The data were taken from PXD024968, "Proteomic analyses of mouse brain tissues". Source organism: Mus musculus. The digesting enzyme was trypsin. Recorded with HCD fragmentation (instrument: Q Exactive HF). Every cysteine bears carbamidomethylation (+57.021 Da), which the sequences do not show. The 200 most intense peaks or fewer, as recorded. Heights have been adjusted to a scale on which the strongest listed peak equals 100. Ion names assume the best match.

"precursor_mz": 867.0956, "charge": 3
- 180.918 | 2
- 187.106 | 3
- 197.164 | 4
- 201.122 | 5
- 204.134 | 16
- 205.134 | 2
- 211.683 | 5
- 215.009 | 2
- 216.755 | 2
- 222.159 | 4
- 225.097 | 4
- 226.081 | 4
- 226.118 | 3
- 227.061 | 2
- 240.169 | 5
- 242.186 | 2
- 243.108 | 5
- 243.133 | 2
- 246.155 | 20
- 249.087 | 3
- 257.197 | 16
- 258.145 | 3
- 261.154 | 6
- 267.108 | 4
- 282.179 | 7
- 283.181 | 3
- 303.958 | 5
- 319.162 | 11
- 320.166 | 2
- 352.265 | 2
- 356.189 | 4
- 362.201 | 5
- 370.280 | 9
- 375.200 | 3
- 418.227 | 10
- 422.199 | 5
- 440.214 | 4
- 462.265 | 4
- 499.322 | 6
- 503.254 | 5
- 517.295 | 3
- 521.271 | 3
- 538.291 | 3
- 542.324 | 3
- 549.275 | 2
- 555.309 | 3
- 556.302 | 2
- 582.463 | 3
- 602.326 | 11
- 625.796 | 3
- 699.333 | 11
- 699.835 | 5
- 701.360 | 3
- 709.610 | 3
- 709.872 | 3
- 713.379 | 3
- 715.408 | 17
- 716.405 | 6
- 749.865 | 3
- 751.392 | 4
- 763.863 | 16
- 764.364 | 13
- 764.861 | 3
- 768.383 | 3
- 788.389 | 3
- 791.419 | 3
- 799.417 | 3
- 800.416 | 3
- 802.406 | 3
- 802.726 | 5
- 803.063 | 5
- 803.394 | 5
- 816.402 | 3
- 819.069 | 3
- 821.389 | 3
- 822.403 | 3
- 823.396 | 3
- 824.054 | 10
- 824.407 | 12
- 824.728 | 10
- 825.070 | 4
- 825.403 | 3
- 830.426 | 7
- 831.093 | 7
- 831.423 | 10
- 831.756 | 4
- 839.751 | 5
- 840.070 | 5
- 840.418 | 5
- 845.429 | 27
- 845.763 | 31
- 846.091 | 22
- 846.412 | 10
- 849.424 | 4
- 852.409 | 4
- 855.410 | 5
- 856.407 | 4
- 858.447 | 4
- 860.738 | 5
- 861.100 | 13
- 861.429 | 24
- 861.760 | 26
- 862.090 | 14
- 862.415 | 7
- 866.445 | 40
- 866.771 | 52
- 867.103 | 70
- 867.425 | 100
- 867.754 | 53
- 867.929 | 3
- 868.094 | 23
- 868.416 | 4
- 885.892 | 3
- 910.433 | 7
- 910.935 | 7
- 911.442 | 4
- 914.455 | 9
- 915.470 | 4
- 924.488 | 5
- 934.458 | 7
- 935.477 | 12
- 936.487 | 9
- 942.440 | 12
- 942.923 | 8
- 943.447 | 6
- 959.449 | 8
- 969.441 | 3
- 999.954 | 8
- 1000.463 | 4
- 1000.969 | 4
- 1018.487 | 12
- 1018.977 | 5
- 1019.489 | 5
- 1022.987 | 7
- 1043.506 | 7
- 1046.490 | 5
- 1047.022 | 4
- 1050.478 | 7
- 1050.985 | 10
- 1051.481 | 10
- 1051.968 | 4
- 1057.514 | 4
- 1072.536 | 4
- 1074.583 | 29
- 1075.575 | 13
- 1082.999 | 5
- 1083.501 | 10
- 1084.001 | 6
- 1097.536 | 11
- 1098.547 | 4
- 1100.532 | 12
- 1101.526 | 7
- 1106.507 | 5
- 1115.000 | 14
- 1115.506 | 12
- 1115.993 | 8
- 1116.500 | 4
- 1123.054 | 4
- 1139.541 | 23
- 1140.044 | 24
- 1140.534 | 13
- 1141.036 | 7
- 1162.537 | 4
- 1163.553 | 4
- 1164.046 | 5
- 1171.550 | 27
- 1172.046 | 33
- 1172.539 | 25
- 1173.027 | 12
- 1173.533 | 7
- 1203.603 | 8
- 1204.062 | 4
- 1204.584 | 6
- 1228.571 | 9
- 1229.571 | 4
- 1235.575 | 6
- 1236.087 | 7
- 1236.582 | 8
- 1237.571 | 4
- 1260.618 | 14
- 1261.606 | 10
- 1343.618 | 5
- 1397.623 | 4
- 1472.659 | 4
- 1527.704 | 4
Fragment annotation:
204.134  y2
319.162  y3
418.227  y4
517.295  y5
751.392  y7
914.455  y8
1043.506  y9
1100.532  y10
1228.571  y11
1343.618  y12
1472.659  y13
824.407  y22+++
243.108  b2
356.189  b3
556.302  b5
799.417  b7
187.106  y2-NH3
1083.501  y10-NH3
225.097  b2-H2O
226.081  b2-NH3
440.214  b4-NH3
538.291  b5-H2O
555.309  b10-H2O++
959.449  b17-H2O++
1082.999  b19-NH3++
861.100  parent-H2O+++
861.429  parent-NH3+++
320.166  y3 isotope
800.416  b7 isotope
861.760  parent-NH3+++ isotope
862.090  parent-NH3+++ 2nd isotope
1229.571  y11 isotope
Sequence: QNLTVKDVTKEDQGEYSFVVDGK 90%
Theoretical neutral mass: 2598.2813 Da; Precursor mass error: -6.3 ppm; Bond coverage: 16 of 22; Order not fixed by the main ion series: T4-V5, K6-D7, V8-K10, S17-F18, G22-K23
Probably co-isolated: RYDLLCLYYHEPVSSDKVSQK/3 at m/z 867.43, with y3 362.201, y7 791.419, b6 821.389, b8 1097.536